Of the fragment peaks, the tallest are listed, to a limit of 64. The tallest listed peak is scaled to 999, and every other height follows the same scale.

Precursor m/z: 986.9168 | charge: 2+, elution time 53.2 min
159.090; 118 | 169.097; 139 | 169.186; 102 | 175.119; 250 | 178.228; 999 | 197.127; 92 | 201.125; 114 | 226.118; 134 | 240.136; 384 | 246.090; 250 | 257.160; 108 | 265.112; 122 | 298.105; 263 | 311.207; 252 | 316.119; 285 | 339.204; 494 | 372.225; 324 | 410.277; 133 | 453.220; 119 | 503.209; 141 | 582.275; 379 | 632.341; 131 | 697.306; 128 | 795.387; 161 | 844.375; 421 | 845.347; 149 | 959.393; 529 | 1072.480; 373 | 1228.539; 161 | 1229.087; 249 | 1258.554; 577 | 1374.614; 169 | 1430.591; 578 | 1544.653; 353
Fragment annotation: 175.12 (y1), 453.22 (y3), 582.28 (y4), 697.31 (y5), 844.38 (y6), 959.39 (y7), 1072.48 (y8), 1258.55 (y10), 1430.59 (y12), 1544.65 (y13), 316.12 (b3), 298.11 (b3-H2O)
Peptide call: EADLNGDGEIDFDEFMR
P(correct): 99%
Modified residues: none; Mass error: +1.7 ppm; Explained intensity: 46%; Bond coverage: 11 of 16; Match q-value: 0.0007; From protein: Uncharacterized protein (I4F81_004988, A0ACC3BWJ5); Observed mass: 1971.819 Da

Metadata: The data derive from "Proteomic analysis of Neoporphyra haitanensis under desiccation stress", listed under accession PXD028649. The sample was taken from Pyropia haitanensis. The sample: material: thalli; treatment: desiccation to 5% relative water content. Peptides were produced with trypsin as the protease. Fragmentation was carried out by HCD, with Orbitrap Fusion Lumos as the instrument.